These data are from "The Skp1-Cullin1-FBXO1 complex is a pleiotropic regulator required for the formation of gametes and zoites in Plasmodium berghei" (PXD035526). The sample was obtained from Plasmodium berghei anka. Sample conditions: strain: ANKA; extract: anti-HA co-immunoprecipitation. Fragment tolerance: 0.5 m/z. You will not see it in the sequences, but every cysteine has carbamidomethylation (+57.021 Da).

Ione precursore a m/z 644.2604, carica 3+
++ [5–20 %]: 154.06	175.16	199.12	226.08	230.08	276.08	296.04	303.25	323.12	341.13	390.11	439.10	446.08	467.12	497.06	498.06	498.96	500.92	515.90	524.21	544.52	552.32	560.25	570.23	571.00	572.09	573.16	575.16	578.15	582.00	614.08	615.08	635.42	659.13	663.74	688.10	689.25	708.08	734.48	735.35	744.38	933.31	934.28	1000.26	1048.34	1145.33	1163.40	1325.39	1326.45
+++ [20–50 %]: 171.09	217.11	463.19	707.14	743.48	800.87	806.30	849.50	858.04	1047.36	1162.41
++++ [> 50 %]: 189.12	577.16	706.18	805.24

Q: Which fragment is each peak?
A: 175.16: y(1), 189.12: a(2), 217.11: b(2), 446.08: b(4), 463.19: y(3), 467.12: y(7)++, 524.21: y(8)++, 577.16: y(4), 578.15: y(4) 13C, 582.00: y(9)++, 663.74: y(10)++, 706.18: y(5), 707.14: y(5) 13C, 743.48: y(11)++, 800.87: y(12)++, 805.24: y(6), 806.30: y(6) 13C, 858.04: y(13)++, 933.31: y(7), 1047.36: y(8), 1048.34: y(8) 13C, 1162.41: y(9), 1163.40: y(9) 13C, 1325.39: y(10)

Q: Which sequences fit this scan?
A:
  SENDCYDNKVENCQR (confidence 0.99)